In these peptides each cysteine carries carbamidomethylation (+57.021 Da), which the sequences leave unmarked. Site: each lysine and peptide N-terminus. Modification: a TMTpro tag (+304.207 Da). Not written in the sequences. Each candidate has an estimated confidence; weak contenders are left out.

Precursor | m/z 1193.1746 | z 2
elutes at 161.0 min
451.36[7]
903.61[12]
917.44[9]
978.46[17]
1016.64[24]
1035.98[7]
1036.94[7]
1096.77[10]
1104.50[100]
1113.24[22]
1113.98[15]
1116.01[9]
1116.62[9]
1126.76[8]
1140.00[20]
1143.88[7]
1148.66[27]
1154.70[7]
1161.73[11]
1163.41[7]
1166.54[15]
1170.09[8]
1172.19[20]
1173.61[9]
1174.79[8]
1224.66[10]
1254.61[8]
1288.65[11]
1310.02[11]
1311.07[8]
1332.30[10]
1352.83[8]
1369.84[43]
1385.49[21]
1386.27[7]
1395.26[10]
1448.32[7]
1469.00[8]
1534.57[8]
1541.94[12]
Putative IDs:
1. IIEENIPELLSLNLSNNR 0.90
Elemental formula: C98[13C]7H178N26[15N]2O34
Theoretical neutral mass: 2384.3236 Da
Error: +4.6 ppm
Share of listed intensity explained: 24%
Bond coverage: 4 of 17
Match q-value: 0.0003
From protein: Nuclear RNA export factor 1 (NXF1, Q9UBU9)
Protein positions: 259-276
Protein's organism: Homo sapiens
Observed mass: 2384.335 Da
Residues whose order the peaks leave open: I1-N5, P7-E8, S11-R18
Peak assignments:
903.61	b(5)
917.44	y(8)
1016.64	b(6)
1096.77	b(7)-NH3
1126.76	y(10)-NH3
1143.88	y(10)
1224.66	b(8)-H2O
1352.83	y(12)-NH3
1369.84	y(12)
1469.00	b(10)

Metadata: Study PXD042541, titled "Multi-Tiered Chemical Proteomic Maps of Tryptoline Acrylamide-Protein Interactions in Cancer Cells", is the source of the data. Taxon: Homo sapiens. Conditions of this sample: strain: Ramos; material: cells. Digestion: trypsin. Method used for fragmentation: CID. Fragment masses are of low resolution, good to about 0.5 m/z.